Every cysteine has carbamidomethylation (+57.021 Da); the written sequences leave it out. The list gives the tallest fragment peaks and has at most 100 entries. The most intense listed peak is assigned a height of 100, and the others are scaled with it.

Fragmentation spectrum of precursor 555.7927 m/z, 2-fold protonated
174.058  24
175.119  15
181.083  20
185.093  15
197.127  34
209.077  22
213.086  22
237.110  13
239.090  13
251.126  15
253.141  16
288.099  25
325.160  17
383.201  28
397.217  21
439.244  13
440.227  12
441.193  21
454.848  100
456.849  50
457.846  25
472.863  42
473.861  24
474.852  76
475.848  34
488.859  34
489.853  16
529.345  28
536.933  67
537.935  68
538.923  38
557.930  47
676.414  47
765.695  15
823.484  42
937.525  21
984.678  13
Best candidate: [Acetyl]-MNFFQILR [firm]
Modifications: acetylation on the N-terminus
Chemical formula: C52H79N13O12S
Backbone bonds with an ion: 5 of 7
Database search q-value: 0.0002
Assigned peaks:
- b1, 174.06
- y1, 175.12
- b2, 288.10
- y4, 529.35
- y5, 676.41
- y6, 823.48
- y7, 937.53

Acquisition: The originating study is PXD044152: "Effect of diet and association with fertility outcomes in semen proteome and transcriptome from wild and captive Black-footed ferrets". Sample source (organism): Mustela nigripes. Sample details: material: semen (pooled by diet group); method: C18 nanoLC 60 min, Orbitrap Exploris 480, data-dependent acquisition. Digest: trypsin.